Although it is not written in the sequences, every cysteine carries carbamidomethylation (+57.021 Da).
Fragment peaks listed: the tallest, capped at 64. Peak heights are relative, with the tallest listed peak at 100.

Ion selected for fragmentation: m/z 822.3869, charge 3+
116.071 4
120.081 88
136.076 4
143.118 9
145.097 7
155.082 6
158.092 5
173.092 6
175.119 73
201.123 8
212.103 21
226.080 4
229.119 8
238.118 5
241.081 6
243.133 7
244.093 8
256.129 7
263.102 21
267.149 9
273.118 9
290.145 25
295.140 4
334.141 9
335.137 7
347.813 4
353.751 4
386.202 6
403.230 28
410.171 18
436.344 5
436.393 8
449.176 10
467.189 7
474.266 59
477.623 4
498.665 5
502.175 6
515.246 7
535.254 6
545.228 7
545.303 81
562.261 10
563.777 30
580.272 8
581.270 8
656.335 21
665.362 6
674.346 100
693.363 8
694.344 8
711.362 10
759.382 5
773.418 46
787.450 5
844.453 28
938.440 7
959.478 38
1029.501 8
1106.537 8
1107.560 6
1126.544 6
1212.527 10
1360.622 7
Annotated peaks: 120.081 (F immonium) | 155.082 (internal GP) | 158.092 (y1-NH3) | 175.119 (y1) | 201.123 (internal SL) | 212.103 (internal PN) | 226.080 (internal NE-H2O) | 229.119 (internal VE) | 244.093 (internal NE) | 256.129 (a3) | 263.102 (internal FD) | 273.118 (y2-NH3) | 290.145 (y2) | 334.141 (internal FDA) | 386.202 (y3-NH3) | 403.230 (y3) | 410.171 (internal FFD) | 467.189 (b5-H2O) | 474.266 (y4) | 502.175 (internal NEEE) | 545.303 (y5) | 580.272 (b6-H2O) | 656.335 (y6-H2O) | 674.346 (y6) | 693.363 (b7-H2O) | 694.344 (b7-NH3) | 711.362 (b7) | 773.418 (y7) | 844.453 (y8) | 959.478 (y9) | 1106.537 (y10) | 1212.527 (b11)
Assignment: EGPNSLINEEEFFDAVEAALDR
Certainty: near certain
Not ruled out: n/a
PTMs: none
Elemental formula: C107H161N27O40
Error: -0.2 ppm
Intensity explained: 78%
Bonds covered: 12 of 21
Protein match: Ceramide transfer protein (CERT1, Q9Y5P4)
Residues: 311-332
Taxon: Homo sapiens
Observed mass: 2464.139 Da

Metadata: The biological source of the sample is Homo sapiens. The fragments were produced by HCD.